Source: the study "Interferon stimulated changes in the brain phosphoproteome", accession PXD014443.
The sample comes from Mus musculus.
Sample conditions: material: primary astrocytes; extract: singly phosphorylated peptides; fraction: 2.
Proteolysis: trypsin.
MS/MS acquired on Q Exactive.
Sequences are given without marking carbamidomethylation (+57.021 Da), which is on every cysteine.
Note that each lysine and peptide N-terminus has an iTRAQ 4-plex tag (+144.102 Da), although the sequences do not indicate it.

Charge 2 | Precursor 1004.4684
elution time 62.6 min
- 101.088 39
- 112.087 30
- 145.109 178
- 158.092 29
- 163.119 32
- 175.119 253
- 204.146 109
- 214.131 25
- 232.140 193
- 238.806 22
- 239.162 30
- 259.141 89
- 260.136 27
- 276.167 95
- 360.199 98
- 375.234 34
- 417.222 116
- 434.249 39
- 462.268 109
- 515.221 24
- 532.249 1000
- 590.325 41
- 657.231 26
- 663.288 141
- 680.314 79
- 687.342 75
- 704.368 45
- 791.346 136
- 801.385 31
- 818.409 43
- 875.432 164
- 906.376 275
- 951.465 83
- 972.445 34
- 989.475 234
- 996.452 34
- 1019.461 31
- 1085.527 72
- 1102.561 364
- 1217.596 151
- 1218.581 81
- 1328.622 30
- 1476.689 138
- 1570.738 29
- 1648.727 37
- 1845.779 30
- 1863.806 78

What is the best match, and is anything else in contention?
1. SQGDMQDLNGNNQSVTR: 99%

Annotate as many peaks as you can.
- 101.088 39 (none)
- 112.087 30 (Imm-R-NH3)
- 145.109 178 (whole tag)
- 158.092 29 (y1-NH3)
- 163.119 32 (none)
- 175.119 253 (y1)
- 204.146 109 (a1)
- 214.131 25 (none)
- 232.140 193 (b1)
- 238.806 22 (none)
- 239.162 30 (none)
- 259.141 89 (y2-NH3)
- 260.136 27 (none)
- 276.167 95 (y2)
- 360.199 98 (b2)
- 375.234 34 (y3)
- 417.222 116 (b3)
- 434.249 39 (none)
- 462.268 109 (y4)
- 515.221 24 (b4-NH3)
- 532.249 1000 (b4)
- 590.325 41 (y5)
- 657.231 26 (none)
- 663.288 141 (b5)
- 680.314 79 (none)
- 687.342 75 (y6-NH3)
- 704.368 45 (y6)
- 791.346 136 (b6)
- 801.385 31 (y7-NH3)
- 818.409 43 (y7)
- 875.432 164 (y8)
- 906.376 275 (b7)
- 951.465 83 (none)
- 972.445 34 (y9-NH3)
- 989.475 234 (y9)
- 996.452 34 (none)
- 1019.461 31 (b8)
- 1085.527 72 (y10-NH3)
- 1102.561 364 (y10)
- 1217.596 151 (y11)
- 1218.581 81 (none)
- 1328.622 30 (y12-NH3)
- 1476.689 138 (y13)
- 1570.738 29 (none)
- 1648.727 37 (y15)
- 1845.779 30 (none)
- 1863.806 78 (none)

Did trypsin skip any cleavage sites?
The peptide contains none.

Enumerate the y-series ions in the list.
y1, y2, y3, y4, y5, y6, y7, y8, y9, y10, y11, y13 and y15.

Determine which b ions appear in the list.
b1, b2, b3, b4, b5, b6, b7 and b8.